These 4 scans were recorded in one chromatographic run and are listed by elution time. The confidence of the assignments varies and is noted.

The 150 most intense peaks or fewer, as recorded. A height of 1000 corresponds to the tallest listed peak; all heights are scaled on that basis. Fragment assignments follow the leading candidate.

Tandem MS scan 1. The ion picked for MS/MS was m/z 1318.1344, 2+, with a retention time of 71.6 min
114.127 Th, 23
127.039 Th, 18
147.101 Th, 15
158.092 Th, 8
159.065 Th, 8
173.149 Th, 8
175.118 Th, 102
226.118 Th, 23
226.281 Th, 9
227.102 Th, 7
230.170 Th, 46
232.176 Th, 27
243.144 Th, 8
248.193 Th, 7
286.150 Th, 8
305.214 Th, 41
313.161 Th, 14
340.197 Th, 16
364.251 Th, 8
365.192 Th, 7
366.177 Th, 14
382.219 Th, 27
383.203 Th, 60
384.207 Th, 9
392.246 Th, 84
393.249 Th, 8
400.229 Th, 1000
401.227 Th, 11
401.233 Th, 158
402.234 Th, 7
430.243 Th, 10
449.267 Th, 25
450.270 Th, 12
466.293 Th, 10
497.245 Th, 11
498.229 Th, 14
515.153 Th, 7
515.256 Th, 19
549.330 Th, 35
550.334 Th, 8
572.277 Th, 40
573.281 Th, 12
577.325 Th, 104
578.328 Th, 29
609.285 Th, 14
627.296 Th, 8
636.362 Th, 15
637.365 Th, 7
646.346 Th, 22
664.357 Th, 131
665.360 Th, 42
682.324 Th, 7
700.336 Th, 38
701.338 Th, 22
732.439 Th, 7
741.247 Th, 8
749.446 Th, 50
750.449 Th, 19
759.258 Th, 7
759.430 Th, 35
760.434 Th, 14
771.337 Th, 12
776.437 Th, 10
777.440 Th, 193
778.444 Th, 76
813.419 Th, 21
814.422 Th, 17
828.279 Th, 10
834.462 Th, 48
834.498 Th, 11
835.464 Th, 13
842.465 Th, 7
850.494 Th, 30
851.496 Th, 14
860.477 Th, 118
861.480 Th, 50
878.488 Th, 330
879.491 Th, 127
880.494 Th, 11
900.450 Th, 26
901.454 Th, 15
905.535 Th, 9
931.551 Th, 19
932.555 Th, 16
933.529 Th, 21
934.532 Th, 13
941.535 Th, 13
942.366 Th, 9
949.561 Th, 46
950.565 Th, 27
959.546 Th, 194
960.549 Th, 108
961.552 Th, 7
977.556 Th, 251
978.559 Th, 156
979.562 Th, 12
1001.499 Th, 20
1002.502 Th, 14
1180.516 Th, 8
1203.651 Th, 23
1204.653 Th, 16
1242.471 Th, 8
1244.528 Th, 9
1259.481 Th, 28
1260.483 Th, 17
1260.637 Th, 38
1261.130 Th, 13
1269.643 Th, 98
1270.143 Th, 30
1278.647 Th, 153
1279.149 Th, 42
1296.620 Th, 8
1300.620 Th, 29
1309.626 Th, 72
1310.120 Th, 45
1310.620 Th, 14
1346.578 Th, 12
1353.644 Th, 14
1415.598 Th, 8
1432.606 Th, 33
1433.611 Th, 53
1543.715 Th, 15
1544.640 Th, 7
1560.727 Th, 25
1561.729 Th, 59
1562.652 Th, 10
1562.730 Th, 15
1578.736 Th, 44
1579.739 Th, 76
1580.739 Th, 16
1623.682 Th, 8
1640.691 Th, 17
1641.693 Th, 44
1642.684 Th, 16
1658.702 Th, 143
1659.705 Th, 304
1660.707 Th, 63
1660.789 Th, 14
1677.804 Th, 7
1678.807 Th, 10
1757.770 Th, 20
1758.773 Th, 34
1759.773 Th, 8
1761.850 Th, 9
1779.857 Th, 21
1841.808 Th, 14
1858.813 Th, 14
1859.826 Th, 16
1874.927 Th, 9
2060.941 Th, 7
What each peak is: y1+ 175.118; y3+ 400.229; y4+ 515.256; y5+ 572.277; y6+ 700.336; y7+ 813.419; y8+ 900.450; y9+ 1001.499; y10+ 1244.528; y12+ 1432.606; y14+ 1658.702; y15+ 1757.770; y16+ 1858.813; b1+ 392.246; b2+ 449.267; b3+ 577.325; b4+ 664.357; b5+ 777.440; b6+ 878.488; b7+ 977.556; b9+ 1203.651; y1-NH3+ 158.092; y2-NH3+ 286.150; y3-H2O+ 382.219; y3-NH3+ 383.203; y4-H2O+ 497.245; y4-NH3+ 498.229; y6-H2O+ 682.324; y14-H2O+ 1640.691; b4-H2O+ 646.346; b5-H2O+ 759.430; b6-H2O+ 860.477; b7-H2O+ 959.546; a1+ 364.251; a3+ 549.330; a4+ 636.362; a5+ 749.446; a6+ 850.494; a7+ 949.561; precursor-NH3++ 1309.626; internal-PQ 226.118; internal-PE 227.102; internal-PESTY[+79.9663]T 759.258; whole tag 305.214; y3-NH3+ 13C 384.207; b1+ 13C 393.249; y3+ 13C 401.233; y3+ 13C2 402.234; b2+ 13C 450.270; a3+ 13C 550.334; y5+ 13C 573.281; b3+ 13C 578.328; a4+ 13C 637.365; b4+ 13C 665.360; y6+ 13C 701.338; a5+ 13C 750.449; b5-H2O+ 13C 760.434; b5+ 13C 778.444; y7+ 13C 814.422; a6+ 13C 851.496; b6-H2O+ 13C 861.480; b6+ 13C 879.491; b6+ 13C2 880.494; y8+ 13C 901.454; a7+ 13C 950.565; b7-H2O+ 13C 960.549; b7-H2O+ 13C2 961.552; b7+ 13C 978.559; b7+ 13C2 979.562; y9+ 13C 1002.502; b9+ 13C 1204.653; precursor-NH3++ 13C 1310.120; precursor-NH3++ 13C2 1310.620; y12+ 13C 1433.611; y15+ 13C 1758.773; y15+ 13C2 1759.773; y16+ 13C 1859.826
Rank 1: [+304.2071]-SGQSLTVPESTY[+79.9663]TSIQGDPQR
Confidence in the match: 95%
PTMs: a TMTpro tag on the N-terminus and phosphorylation on Y12
Formula: C102[13C]7H177N28[15N]2O43P
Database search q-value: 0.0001
Source protein: Phosphoprotein associated with glycosphingolipid-enriched microdomains 1 (PAG1, Q9NWQ8)
Organism: Homo sapiens
Order not fixed by the main ion series: P8-E9, S10-T11, P19-Q20

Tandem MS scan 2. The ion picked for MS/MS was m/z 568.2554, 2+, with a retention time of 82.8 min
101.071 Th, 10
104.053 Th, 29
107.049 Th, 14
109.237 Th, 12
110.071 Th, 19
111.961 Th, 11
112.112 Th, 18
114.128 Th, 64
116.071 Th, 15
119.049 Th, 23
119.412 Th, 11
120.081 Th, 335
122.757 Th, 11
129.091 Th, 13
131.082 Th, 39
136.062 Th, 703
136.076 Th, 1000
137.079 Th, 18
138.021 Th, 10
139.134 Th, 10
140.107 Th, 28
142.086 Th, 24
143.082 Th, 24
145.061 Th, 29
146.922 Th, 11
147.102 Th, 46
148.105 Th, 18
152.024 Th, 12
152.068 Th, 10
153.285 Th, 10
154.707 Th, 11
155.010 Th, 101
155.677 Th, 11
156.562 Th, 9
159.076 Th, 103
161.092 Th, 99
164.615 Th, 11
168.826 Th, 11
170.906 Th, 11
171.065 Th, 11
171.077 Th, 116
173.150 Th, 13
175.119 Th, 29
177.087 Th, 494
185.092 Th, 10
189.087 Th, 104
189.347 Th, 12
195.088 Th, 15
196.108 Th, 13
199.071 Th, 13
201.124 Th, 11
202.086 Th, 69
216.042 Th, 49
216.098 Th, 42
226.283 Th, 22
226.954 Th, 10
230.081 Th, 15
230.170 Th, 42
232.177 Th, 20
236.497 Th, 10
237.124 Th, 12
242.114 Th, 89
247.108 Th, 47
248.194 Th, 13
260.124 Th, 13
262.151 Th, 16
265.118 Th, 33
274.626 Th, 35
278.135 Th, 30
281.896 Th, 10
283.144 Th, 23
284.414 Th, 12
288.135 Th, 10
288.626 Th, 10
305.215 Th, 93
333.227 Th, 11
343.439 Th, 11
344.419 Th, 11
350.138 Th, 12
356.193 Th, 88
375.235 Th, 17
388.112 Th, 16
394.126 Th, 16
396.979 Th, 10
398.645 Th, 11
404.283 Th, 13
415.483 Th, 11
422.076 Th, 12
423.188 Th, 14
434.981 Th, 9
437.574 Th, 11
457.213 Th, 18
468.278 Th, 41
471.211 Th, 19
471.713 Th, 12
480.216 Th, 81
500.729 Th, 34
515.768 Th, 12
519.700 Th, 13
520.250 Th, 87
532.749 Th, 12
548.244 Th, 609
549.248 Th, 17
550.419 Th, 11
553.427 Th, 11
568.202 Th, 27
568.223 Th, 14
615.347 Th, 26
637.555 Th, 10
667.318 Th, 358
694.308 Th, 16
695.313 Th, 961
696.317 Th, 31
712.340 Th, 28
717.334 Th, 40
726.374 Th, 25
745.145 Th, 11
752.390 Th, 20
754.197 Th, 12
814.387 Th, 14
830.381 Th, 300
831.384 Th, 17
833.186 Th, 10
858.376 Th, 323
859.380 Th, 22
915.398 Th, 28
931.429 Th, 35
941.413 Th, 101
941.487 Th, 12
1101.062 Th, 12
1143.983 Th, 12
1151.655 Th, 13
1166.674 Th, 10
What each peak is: nothing assigned
Rank 1: not identified

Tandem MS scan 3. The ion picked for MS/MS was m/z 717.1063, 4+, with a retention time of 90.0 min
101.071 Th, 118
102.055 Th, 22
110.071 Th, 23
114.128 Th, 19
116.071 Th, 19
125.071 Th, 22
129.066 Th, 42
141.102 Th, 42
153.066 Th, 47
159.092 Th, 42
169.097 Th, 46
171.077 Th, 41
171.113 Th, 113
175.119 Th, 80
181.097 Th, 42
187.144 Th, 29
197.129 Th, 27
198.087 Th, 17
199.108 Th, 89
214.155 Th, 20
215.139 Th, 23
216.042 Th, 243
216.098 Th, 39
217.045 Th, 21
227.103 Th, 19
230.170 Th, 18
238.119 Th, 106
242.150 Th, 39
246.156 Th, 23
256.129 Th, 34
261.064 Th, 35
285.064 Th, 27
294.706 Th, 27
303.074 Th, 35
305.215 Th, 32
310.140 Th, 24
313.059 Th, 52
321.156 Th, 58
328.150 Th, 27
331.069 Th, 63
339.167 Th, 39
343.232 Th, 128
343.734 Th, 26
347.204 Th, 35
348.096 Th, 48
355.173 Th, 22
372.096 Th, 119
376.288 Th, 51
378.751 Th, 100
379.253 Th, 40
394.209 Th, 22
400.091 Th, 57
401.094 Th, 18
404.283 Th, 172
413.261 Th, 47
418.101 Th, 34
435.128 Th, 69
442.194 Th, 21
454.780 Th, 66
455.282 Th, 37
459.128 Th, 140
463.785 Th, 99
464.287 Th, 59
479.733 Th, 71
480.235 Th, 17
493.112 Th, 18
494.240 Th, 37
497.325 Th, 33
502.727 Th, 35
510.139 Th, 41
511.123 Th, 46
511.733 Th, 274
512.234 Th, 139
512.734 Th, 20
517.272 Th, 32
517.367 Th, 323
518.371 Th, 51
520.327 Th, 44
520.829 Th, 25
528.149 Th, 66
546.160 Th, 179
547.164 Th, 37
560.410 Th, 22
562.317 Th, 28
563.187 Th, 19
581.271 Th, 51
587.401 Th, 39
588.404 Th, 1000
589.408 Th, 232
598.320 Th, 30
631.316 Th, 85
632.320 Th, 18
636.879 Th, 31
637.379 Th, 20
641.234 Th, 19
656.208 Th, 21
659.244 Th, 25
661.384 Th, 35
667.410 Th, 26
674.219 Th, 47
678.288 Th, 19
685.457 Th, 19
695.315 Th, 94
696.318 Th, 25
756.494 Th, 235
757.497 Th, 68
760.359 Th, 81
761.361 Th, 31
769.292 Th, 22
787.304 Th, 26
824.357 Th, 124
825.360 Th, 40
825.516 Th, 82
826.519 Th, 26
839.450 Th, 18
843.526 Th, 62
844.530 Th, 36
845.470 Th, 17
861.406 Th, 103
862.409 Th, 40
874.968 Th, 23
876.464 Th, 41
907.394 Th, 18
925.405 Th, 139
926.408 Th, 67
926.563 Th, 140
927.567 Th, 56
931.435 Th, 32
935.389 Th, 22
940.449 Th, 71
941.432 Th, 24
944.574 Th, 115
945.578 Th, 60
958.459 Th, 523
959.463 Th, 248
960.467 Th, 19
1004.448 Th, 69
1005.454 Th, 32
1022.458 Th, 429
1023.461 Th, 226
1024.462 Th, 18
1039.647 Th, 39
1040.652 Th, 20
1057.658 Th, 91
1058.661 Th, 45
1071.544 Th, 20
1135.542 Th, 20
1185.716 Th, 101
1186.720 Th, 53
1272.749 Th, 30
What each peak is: y1+ 175.119; y2+ 246.156; y3+ 347.204; y4+ 494.240; y5+ 581.271; y6+ 695.315; y7+ 824.357; y8+ 925.405; y9+ 1022.458; y9++ 511.733; y10+ 1135.542; b1+ 404.283; b2+ 517.367; b3+ 588.404; b4+ 685.457; b5+ 756.494; b6+ 843.526; b7+ 944.574; b8+ 1057.658; b9+ 1185.716; b10+ 1272.749; y5-CH4SO+ 517.272; y6-CH4SO+ 631.316; y6-NH3+ 678.288; y7-CH4SO+ 760.359; y8-CH4SO+ 861.406; y8-H2O+ 907.394; y9-CH4SO+ 958.459; y9-H2O+ 1004.448; y9-CH4SO++ 479.733; y9-H2O++ 502.727; y10-CH4SO+ 1071.544; b6-H2O+ 825.516; b7-H2O+ 926.563; b8-H2O+ 1039.647; a1+ 376.288; a3+ 560.410; internal-AP-CO 141.102; internal-AP 169.097; internal-PT-CO 171.113; internal-PT-H2O 181.097; internal-TL-CO 187.144; internal-TL-H2O 197.129; internal-QS-H2O 198.087; internal-PT 199.108; internal-LQ-CO 214.155; internal-TL 215.139; internal-QS 216.098; internal-PAS-H2O 238.119; internal-LQ 242.150; internal-PAS 256.129; internal-SY[+79.9663]-CO 303.074; internal-PTE-H2O 310.140; internal-SY[+79.9663]-H2O 313.059; internal-PTE 328.150; internal-SY[+79.9663] 331.069; internal-Y[+79.9663]Q 372.096; internal-SSY[+79.9663]-H2O 400.091; internal-SSY[+79.9663] 418.101; internal-PTEN 442.194; internal-SY[+79.9663]Q 459.128; internal-QSSY[+79.9663] 546.160; internal-PASTLQ 598.320; imm(Q) 101.071; imm(E) 102.055; imm(Y(ph)) 216.042; whole tag 305.215; imm(Y(ph)) 13C 217.045; internal-SSY[+79.9663]-H2O 13C 401.094; y9-CH4SO++ 13C 480.235; y9++ 13C 512.234; y9++ 13C2 512.734; b2+ 13C 518.371; internal-QSSY[+79.9663] 13C 547.164; b3+ 13C 589.408; y6-CH4SO+ 13C 632.320; y6+ 13C 696.318; b5+ 13C 757.497; y7-CH4SO+ 13C 761.361; y7+ 13C 825.360; b6-H2O+ 13C 826.519; b6+ 13C 844.530; y8-CH4SO+ 13C 862.409; y8+ 13C 926.408; b7-H2O+ 13C 927.567; b7+ 13C 945.578; y9-CH4SO+ 13C 959.463; y9-CH4SO+ 13C2 960.467; y9-H2O+ 13C 1005.454; y9+ 13C 1023.461; y9+ 13C2 1024.462; b8-H2O+ 13C 1040.652; b8+ 13C 1058.661; b9+ 13C 1186.720
Rank 1: [+304.2071]-VLAPASTLQSSY[+79.9663]QIPTENSM[+15.9949]TAR
Confidence in the match: 95%
PTMs: a TMTpro tag on the N-terminus, phosphorylation on Y12 and oxidation on M20
Formula: C113[13C]7H199N30[15N]2O44PS
Source protein: Desmoglein-2 (DSG2, Q14126)
Organism: Homo sapiens
Order not fixed by the main ion series: S11-Q13

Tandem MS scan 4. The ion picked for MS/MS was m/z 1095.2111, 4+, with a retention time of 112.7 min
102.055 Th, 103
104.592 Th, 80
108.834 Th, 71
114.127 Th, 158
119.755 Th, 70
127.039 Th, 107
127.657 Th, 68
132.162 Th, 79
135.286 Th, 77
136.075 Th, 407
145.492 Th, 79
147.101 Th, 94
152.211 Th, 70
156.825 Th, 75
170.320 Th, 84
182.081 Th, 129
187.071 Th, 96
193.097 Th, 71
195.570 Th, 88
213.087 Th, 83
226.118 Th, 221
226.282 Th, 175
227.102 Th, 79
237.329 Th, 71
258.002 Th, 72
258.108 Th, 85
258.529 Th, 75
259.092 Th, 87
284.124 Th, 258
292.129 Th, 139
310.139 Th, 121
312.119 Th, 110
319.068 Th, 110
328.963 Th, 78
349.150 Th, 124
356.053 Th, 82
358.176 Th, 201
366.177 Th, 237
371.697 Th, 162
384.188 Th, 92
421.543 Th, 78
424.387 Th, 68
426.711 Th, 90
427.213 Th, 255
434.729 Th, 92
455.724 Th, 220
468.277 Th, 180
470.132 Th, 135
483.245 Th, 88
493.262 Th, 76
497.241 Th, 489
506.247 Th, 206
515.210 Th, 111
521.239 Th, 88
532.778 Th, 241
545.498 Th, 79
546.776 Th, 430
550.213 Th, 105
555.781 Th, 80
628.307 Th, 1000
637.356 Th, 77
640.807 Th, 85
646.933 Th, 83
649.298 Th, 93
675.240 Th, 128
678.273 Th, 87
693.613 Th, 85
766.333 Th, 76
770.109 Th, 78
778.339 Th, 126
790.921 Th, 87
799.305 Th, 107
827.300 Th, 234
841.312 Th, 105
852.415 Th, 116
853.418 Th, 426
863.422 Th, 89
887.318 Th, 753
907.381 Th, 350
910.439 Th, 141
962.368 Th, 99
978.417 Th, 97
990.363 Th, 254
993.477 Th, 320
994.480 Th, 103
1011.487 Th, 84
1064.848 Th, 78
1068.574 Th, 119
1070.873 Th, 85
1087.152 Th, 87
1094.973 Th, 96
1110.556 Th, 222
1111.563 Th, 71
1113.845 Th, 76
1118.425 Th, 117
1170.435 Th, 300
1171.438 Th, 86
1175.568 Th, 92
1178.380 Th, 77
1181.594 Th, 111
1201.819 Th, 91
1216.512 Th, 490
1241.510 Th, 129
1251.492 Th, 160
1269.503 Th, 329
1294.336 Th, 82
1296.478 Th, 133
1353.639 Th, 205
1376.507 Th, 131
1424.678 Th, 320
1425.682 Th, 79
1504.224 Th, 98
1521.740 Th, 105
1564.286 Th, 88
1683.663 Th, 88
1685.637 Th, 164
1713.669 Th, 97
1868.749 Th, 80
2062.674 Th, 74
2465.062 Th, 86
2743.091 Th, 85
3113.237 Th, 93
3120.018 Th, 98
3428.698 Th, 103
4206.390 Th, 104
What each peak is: y1+ 182.081; y3+ 310.139; y10+ 1216.512; y13+ 1685.637; b1+ 468.277; b2+ 628.307; b4+ 853.418; b5+ 910.439; b6+ 1011.487; b7+ 1110.556; b8+ 1181.594; b10+ 1353.639; b11+ 1424.678; b12+ 1521.740; b22+ 2465.062; y3-H2O+ 292.129; y5-H2O+ 550.213; y6-H2O+ 678.273; b6-H2O+ 993.477; internal-GAP 226.118; internal-EAG 258.108; internal-PGE 284.124; internal-PPY 358.176; internal-PQGT 384.188; internal-PEY[+79.9663] 470.132; internal-PSGTGD 515.210; internal-PPYY 521.239; internal-PPYYQ 649.298; internal-PPYYQE 778.339; internal-PEY[+79.9663]PPY 827.300; imm(E) 102.055; imm(Y) 136.075; b6-H2O+ 13C 994.480; b7+ 13C 1111.563; b11+ 13C 1425.682
Rank 1: [+304.2071]-YC[+57.0215]PQGTVADGAPSGTGDC[+57.0215]PDPGEVPEY[+79.9663]PPYYQEEAGY
Confidence in the match: 40%
Could also be: [+304.2071]-YC[+57.0215]PQGTVADGAPSGTGDC[+57.0215]PDPGEVPEYPPYY[+79.9663]QEEAGY (25%); [+304.2071]-YC[+57.0215]PQGTVADGAPSGTGDC[+57.0215]PDPGEVPEYPPY[+79.9663]YQEEAGY (20%)
Source protein: Calponin-2 (CNN2, Q99439)
Organism: Homo sapiens

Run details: Sampled organism(s): Homo sapiens. Experimental condition: material: cultured cancer cells; medium: RPMI-1640 with 10% FBS; extract: phosphotyrosine peptide immunoprecipitation then Fe-NTA enrichment. The proteins underwent trypsin digestion. How were the spectra acquired? On Orbitrap Exploris 480, using HCD.